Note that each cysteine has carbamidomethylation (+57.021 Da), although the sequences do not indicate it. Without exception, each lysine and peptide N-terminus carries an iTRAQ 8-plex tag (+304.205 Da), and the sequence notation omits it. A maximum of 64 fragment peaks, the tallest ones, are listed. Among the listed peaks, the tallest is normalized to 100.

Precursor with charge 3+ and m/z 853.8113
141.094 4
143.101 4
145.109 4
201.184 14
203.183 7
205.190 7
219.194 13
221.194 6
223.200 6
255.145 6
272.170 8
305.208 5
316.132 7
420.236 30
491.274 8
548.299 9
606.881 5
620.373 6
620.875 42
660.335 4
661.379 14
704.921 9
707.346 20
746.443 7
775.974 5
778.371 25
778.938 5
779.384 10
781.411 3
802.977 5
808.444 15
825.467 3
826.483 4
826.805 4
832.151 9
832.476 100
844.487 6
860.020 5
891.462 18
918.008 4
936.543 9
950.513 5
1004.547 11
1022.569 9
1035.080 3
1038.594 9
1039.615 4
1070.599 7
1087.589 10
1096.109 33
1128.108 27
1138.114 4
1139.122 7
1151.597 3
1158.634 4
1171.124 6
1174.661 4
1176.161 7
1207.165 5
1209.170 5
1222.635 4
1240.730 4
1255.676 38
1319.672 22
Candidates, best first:
1. DAGLFKPAM(ox)IIAGGSAYPR - very high
PTMs: oxidation on M9 | Monoisotopic mass: 2558.4140 Da | Precursor error: -0.8 ppm | Cleavages seen: 13 of 18 | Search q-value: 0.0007 | Protein: Serine hydroxymethyltransferase (PTTT1_LOCUS44092, A0A8J9TKJ8) | Position in protein: 177-195 | Taxon: Phaeodactylum tricornutum | Measured neutral mass: 2558.412 Da | Order taken from the database: G13-Y17, P18-R19
Annotated peaks: y2-NH3 at 255.145 | y2 at 272.170 | int PAM(ox) at 316.132 | b1 at 420.236 | b2 at 491.274 | b3 at 548.299 | b6(2+) at 620.875 | y13(2+) at 660.335 | b4 at 661.379 | b8(2+) at 704.921 | y7 at 707.346 | y8 at 778.371 | b5 at 808.444 | b10-NH3(2+) at 826.483 | parent-CH4SO(3+) at 832.476 | y9 at 891.462 | y10 at 1004.547 | y17(2+) at 1035.080 | y18-CH4SO(2+) at 1038.594 | y18(2+) at 1070.599 | y11-CH4SO at 1087.589 | y11 at 1151.597 | y12 at 1222.635 | b6 at 1240.730 | y13-CH4SO at 1255.676 | y13 at 1319.672

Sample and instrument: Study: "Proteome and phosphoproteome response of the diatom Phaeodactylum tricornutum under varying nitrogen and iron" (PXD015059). Organism(s): Phaeodactylum tricornutum. The digestion used trypsin. What were the spectra measured on? LTQ Orbitrap Velos.